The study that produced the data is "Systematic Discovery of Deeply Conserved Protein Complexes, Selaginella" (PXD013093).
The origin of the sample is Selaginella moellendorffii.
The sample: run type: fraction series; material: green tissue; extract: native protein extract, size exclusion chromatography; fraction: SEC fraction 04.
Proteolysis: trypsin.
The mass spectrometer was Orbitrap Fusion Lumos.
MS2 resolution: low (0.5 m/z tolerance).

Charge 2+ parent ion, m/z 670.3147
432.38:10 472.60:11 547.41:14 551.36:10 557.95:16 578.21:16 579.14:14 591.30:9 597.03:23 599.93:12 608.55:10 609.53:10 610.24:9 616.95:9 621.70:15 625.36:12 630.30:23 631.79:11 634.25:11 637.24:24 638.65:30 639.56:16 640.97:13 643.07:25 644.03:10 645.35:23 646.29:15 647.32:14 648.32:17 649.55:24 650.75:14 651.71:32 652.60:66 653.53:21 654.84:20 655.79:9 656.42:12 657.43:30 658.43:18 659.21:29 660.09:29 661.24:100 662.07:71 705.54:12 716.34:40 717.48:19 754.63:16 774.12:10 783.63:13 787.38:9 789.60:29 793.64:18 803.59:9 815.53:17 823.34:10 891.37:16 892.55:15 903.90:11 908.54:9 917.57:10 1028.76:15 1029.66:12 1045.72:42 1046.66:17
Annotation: 432.38 is y4 | 547.41 is y5 | 551.36 is b4 | 661.24 is parent-H2O++ | 789.60 is y7 | 793.64 is b6 | 908.54 is b7 | 917.57 is y8 | 1045.72 is y9 | 1046.66 is y9 13C
Peptide call: FM(ox)QQLEDGDIK (almost certain)
Mods: oxidation on M2 | Chemical formula: C57H90N14O21S | Theoretical neutral mass: 1338.6126 Da | Precursor error: +1.7 ppm | Share of listed intensity explained: 21% | Bond coverage: 5 of 10 | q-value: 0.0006 | Observed mass: 1338.615 Da | Order not shown by the fragments: F1-M2, L5-E6, G8-K11